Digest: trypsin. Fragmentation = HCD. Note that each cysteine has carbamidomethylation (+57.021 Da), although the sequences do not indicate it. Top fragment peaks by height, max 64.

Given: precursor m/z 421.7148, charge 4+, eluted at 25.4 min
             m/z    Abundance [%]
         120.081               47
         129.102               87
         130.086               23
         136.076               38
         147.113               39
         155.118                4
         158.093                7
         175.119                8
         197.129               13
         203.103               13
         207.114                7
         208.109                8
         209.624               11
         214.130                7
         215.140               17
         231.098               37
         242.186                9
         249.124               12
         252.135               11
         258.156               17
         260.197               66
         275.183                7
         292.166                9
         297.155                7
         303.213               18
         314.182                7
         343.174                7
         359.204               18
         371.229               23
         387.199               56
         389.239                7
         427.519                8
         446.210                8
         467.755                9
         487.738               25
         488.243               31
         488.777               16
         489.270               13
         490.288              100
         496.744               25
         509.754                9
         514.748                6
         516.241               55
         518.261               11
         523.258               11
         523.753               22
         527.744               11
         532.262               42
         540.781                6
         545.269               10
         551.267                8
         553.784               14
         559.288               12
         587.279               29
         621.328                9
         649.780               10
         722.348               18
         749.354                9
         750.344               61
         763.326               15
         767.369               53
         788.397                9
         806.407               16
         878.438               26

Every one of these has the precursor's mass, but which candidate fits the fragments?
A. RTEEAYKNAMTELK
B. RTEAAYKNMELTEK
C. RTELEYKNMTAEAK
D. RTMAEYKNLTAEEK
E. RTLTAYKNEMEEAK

Answer: A, RTEEAYKNAMTELK. Match counts for b and y ions: 15 for A, 4 for B, 3 for C, 3 for D and 2 for E.

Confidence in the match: 99%
Identified fragments:
- y4+, 490.288
- y1-H2O+, 129.102
- y2+, 260.197
- b6+, 750.344
- b3+, 387.199
- b4+, 516.241
- b9++, 532.262
- y1+, 147.113
- immonium Y, 136.076
- internal-TE, 231.098
- b5+, 587.279
- b7+, 878.438
- b8-H2O++, 487.738
- b8++, 496.744
- y1-NH3+, 130.086
- y3-H2O+, 371.229
- b9-NH3++, 523.753
- a3+, 359.204
- a6+, 722.348
- b2+, 258.156
- y7+, 806.407
- internal-TE-CO, 203.103
- a5+, 559.288
- b9-H2O++, 523.258
- internal-YK, 292.166
- y7-H2O+, 788.397
- y5+, 621.328
- y8++, 467.755
- y2-H2O+, 242.186
- internal-KNA, 314.182
- y3+, 389.239